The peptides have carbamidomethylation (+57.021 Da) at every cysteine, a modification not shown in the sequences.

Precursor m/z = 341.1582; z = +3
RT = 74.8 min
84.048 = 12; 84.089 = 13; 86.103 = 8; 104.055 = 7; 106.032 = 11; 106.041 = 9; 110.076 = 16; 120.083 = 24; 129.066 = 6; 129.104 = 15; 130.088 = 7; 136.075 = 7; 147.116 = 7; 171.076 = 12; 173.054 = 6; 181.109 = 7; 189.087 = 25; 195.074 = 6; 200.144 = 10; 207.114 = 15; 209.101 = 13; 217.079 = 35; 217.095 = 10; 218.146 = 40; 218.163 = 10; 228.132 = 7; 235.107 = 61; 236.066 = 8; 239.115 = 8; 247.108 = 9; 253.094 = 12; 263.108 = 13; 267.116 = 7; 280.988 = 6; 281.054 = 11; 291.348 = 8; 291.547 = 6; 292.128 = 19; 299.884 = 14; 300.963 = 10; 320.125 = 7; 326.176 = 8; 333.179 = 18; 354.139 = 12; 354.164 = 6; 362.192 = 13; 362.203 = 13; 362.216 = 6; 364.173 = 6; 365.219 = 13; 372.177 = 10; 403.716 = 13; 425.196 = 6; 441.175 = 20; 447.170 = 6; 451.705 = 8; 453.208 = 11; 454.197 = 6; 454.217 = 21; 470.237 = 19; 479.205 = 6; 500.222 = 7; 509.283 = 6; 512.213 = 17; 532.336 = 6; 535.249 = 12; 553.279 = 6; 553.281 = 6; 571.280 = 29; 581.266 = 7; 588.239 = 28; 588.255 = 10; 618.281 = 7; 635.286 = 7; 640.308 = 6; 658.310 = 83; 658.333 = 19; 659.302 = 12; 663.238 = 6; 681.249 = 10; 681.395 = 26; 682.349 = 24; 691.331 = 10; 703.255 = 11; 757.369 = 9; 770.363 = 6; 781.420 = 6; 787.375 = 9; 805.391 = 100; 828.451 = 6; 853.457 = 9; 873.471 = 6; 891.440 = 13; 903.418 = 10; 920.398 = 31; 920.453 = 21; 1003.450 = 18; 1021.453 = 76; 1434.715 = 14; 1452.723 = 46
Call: TDFSTHDAK
Match confidence: 99%
Also possible: none found
Modified residues: none; Theoretical neutral mass: 1020.4512 Da; Error: +1.5 ppm; Intensity explained: 36%; Cleavages seen: 7 of 8; From protein: Outer membrane protein assembly factor BamA (bamA, O25369); Measured neutral mass: 1020.453 Da
Peak identities:
Imm-F 120.083
y1-NH3+ 130.088
a2+ 189.087
b2+ 217.079
y2+ 218.146
y3+ 333.179
THD internal 354.139
y8-H2O++ 451.705
y4-NH3+ 453.208
y4+ 470.237
y5-H2O+ 553.279
y5+ 571.280
y6-H2O+ 640.308
y6+ 658.310
y7-H2O+ 787.375
y7+ 805.391
y8+ 920.398
precursor+ 1021.453

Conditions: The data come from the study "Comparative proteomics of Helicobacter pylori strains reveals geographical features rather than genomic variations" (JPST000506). The sample: organism: Helicobacter pylori. Enzyme used for proteolysis: trypsin.